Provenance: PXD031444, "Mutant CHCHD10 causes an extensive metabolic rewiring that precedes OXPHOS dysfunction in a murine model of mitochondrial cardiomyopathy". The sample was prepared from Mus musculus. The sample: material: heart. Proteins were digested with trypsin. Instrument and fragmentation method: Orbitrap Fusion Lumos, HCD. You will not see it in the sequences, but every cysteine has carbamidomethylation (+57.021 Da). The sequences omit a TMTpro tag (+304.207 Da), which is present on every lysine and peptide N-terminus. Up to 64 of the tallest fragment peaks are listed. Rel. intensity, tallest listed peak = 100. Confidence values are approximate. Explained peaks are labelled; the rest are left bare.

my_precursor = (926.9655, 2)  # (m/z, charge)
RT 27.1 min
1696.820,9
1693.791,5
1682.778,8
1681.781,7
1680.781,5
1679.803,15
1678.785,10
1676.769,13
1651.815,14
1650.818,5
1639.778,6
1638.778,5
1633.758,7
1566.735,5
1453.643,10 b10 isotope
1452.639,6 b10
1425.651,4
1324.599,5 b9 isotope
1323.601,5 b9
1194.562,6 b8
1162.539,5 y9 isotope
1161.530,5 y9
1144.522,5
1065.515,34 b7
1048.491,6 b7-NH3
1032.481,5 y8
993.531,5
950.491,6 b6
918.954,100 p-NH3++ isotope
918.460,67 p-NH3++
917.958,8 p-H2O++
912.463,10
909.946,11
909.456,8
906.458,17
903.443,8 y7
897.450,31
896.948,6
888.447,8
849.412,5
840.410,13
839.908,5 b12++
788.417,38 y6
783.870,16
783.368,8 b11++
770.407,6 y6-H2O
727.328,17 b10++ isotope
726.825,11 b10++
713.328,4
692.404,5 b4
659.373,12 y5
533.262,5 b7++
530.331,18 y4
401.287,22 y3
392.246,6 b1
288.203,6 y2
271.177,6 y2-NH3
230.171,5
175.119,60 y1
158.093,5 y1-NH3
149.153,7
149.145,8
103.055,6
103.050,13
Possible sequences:
1. SSGREEDEEELLR (99%)
Modified residues: only the fixed ones
Molecular formula: C69[13C]7H126N20[15N]2O31
Precursor error: +1.6 ppm
Backbone bonds with an ion: 10 of 12
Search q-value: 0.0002
Species: Mus musculus